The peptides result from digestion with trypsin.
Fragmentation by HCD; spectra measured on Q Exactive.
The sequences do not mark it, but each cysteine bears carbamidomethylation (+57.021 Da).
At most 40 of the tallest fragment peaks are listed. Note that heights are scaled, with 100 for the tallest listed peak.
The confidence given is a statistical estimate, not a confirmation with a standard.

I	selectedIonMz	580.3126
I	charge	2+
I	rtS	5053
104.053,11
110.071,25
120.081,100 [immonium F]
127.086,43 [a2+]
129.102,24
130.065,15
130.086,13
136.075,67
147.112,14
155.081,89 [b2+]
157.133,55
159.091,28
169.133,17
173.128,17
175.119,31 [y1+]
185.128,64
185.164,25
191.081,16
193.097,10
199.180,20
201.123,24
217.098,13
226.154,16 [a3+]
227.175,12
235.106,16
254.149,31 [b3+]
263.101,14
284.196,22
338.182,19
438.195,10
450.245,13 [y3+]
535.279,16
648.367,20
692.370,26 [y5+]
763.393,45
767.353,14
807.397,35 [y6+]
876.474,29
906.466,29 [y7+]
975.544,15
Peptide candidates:
  GPVVDIEFQR [99%]
Precursor mass error: +6.3 ppm; Explained intensity: 37%; Bonds covered: 6 of 9; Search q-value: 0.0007; Precursor neutral mass: 1158.611 Da; Peptide ends: one end was not made by the enzyme; Residues the ladder does not order: G1-P2, I6-E7, F8-Q9